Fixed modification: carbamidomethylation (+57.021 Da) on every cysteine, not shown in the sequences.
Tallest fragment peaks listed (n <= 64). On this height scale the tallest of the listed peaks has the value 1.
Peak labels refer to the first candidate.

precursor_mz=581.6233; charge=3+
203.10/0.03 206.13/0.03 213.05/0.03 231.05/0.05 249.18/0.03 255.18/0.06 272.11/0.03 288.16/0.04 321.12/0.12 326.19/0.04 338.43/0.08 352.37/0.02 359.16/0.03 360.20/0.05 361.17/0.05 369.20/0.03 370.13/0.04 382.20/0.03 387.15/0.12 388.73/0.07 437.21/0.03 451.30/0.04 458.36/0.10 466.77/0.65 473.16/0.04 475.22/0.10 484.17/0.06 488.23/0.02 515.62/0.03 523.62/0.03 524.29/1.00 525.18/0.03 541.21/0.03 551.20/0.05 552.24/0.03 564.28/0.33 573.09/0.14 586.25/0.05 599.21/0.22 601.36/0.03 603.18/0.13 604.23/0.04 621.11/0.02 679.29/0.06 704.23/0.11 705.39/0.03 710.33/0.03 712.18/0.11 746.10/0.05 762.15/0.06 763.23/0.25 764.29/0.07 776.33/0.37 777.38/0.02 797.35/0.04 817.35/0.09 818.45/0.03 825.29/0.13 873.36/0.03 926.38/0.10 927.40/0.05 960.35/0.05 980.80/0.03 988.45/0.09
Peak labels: {"361.17": "y3 +SVR", "475.22": "y4 +N", "603.18": "y5 +Q", "763.23": "y6 +C", "926.38": "y7 +Y", "541.21": "b5", "704.23": "b6 +Y", "817.35": "b7 +L", "586.25": "y5-NH3", "776.33": "b13-NH3^2+ or b13-H2O^2+", "604.23": "y5 13C", "705.39": "b6 13C", "764.29": "y6 13C", "818.45": "b7 13C", "927.40": "y7 13C"}
Likeliest peptide: TDKPVYLYCQNSVR (prob. 99%)
Modifications: only the fixed ones | Theoretical neutral mass: 1741.8458 Da | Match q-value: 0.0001 | Source protein: Uncharacterized protein YqhL (yqhL, P54510) | Neutral mass: 1741.848 Da | Order not shown by the fragments: T1-V5, S12-R14

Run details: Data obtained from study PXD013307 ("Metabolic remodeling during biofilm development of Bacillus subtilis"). Sample species: Bacillus subtilis subsp. subtilis NCIB 3610 = ATCC 6051 = DSM 10. Conditions of this sample: strain: NCIB 3610; material: pellicle biofilm cells; time: 28 h. Peptides were generated by digestion with trypsin. Fragmentation technique: HCD. Fragment tolerance: 0.5 m/z.